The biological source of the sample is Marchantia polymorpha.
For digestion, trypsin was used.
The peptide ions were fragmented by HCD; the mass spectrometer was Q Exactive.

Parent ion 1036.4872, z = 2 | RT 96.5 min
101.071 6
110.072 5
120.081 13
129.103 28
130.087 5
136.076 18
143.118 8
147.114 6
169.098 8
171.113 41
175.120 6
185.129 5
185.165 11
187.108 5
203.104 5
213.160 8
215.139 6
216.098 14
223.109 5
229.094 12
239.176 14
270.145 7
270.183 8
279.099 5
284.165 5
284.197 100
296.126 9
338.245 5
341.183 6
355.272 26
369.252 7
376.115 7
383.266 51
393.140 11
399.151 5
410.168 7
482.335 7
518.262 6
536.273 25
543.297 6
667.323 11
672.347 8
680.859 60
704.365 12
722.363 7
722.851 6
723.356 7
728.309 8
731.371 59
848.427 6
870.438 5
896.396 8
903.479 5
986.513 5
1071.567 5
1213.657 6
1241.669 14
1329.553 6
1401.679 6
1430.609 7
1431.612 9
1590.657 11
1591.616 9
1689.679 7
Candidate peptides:
  VALVVC(+57.02)TGDRGLC(+57.02)GGFNNY | 99%
Elemental formula: C88H138N26O28S2; Mass error: -0.8 ppm; Share of listed intensity explained: 48%; Measured neutral mass: 2070.960 Da; Termini: one end was not made by the enzyme
Identified fragments:
120.08  imm(F)
136.08  imm(Y)
143.12  a2+
171.11  b2+
185.13  int AL
185.17  int LV-CO
213.16  int LV
229.09  int NN
279.10  y2-NH3+
284.20  b3+
296.13  y2+
355.27  a4+
383.27  b4+
393.14  y3-NH3+
410.17  y3+
482.34  b5+
1071.57  b10+
1241.67  b12+
1329.55  y12+
1401.68  b13+
1430.61  y13+
1431.61  y13+ M+1
1590.66  y14+